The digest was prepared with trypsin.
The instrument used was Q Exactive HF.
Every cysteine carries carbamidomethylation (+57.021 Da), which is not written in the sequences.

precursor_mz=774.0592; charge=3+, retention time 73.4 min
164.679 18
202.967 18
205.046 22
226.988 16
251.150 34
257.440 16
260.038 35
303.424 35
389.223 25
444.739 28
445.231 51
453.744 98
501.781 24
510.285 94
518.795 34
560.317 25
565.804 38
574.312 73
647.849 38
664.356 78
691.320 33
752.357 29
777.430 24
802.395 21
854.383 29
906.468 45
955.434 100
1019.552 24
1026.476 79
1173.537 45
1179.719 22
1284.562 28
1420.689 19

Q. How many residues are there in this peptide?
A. A total of 19 residues.

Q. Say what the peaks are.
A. 251.150 [int. HI]; 389.223 [b6++]; 444.739 [b7-H2O++]; 445.231 [b7-NH3++]; 453.744 [b7++]; 501.781 [b8-NH3++]; 510.285 [b8++]; 565.804 [b9-NH3++]; 574.312 [b9++]; 647.849 [b10++]; 664.356 [b5]; 691.320 [y6]; 777.430 [b6]; 854.383 [y7]; 906.468 [b7]; 955.434 [y8]; 1019.552 [b8]; 1026.476 [y9]; 1173.537 [y10]; 1284.562 [y11-NH3]

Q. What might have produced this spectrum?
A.
* QLREHIELQFATYNTEAEK [98%]

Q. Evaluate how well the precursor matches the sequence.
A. A theoretical m/z of 774.0571 puts the error at +2.7 ppm.

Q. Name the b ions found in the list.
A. b5, b6, b7, b8, b9 and b10.